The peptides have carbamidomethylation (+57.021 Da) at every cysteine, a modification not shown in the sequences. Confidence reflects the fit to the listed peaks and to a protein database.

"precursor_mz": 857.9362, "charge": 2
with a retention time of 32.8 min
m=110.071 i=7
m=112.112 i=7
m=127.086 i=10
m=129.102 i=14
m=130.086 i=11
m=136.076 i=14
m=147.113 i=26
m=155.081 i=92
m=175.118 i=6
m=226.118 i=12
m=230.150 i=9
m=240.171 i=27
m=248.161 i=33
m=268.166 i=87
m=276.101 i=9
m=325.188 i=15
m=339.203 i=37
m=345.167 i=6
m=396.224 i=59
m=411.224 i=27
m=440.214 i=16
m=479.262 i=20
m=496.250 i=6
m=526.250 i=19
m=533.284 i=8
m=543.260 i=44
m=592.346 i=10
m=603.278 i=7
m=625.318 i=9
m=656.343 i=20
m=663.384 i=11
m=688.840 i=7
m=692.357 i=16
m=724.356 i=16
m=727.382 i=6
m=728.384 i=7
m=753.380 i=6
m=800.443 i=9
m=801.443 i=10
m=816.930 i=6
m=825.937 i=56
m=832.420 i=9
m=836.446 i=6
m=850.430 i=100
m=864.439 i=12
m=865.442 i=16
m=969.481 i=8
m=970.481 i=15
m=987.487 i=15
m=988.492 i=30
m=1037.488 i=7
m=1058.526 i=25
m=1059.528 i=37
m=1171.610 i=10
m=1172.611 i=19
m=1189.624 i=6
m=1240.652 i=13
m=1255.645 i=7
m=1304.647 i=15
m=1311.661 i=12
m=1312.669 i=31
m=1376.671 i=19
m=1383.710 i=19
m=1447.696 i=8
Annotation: 110.07: immonium H | 129.10: y1-18 | 130.09: y1-17 | 136.08: immonium Y | 147.11: y1 | 230.15: y2-18 | 248.16: y2 | 325.19: int(PQV) | 411.22: y3 | 440.21: int(PQVD) | 526.25: y4 | 603.28: int(PQVDY) | 625.32: y5 | 728.38: b8 | 753.38: y6 | 832.42: y7-18 | 850.43: y7 | 865.44: b9 | 969.48: y8-18 | 987.49: y8 | 1058.53: y9 | 1171.61: y10 | 1189.62: b12 | 1304.65: b13
Assignment: (carb)-AGIAGMIAHPQVDYTK
Probability correct: 0.35
Lower-ranked matches: other 0.65
Measured neutral mass: 1713.858 Da

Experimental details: The sample comes from Prevotella intermedia ATCC 25611 = DSM 20706. Experimental condition: strain: ATCC 25611; medium: brain-heart infusion and tryptic soy broth with hemin, vitamin K and cysteine; time: 24 h growth. Protein digestion was performed with trypsin. The instrument used was Orbitrap Fusion Lumos.